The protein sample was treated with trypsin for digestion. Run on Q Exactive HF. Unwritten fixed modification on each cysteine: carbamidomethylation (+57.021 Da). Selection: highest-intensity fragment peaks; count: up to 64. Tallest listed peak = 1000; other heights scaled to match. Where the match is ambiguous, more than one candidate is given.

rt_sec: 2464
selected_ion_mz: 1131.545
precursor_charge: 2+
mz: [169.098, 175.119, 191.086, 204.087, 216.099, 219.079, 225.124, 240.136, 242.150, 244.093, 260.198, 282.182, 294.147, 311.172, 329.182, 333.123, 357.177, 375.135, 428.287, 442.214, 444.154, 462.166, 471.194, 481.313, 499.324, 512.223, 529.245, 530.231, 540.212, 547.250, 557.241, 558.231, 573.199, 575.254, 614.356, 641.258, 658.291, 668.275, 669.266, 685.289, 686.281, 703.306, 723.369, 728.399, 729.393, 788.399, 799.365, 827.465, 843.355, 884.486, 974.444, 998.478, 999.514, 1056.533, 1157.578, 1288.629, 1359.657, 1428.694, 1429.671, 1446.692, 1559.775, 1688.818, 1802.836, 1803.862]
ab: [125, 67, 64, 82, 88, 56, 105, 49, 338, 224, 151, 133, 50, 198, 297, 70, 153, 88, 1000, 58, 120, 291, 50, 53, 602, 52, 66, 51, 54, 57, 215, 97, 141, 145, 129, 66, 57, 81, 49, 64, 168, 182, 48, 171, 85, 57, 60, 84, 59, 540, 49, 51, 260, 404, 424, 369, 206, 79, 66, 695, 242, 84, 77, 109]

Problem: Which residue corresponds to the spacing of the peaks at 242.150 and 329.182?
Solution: The distance between the peaks is 87.032, which fits the residue mass of serine (S), 87.032.

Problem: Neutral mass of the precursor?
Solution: Taking the proton mass 1.00728 off the m/z and then multiplying by 2 gives 2261.075 Da.

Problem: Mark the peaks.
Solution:
428.29,y4
1446.69,y15
499.32,y5
884.49,y9
1157.58,y12
1056.53,y11
1288.63,y13
242.15,b2
329.18,b3
462.17,int(SMNE)
999.51,y10
1559.78,y16
244.09,int(NE)
557.24,b5-NH3
1359.66,y14
311.17,b3-H2O
703.31,b6
728.40,y7
686.28,b6-NH3
357.18,int(NEI)
260.20,y2
282.18,int(PAL)
614.36,y6
169.10,int(AP)
225.12,b2-NH3
216.10,int(QS)
375.14,int(MNE)
1688.82,y17
827.47,y8
1428.69,y15-H2O
333.12,int(SMN)
1429.67,y15-NH3
191.09,int(SM-CO)
799.37,b7-NH3
442.21,b4-H2O
219.08,int(SM)
240.14,int(APA)

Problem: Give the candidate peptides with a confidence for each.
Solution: LQSMNEISAMTGDGVNDAPALK [high, 99%]

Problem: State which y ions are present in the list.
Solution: y2, y4, y5, y6, y7, y8, y9, y10, y11, y12, y13, y14, y15, y16 and y17.

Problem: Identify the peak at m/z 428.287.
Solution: The peak at m/z 428.287 is y4: the last 4 residues (PALK), charge 1+.

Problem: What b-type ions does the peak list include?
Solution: b2, b3 and b6.

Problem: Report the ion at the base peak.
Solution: The ion at m/z 428.287 is y4, corresponding to the last 4 residues (PALK), charge 1+.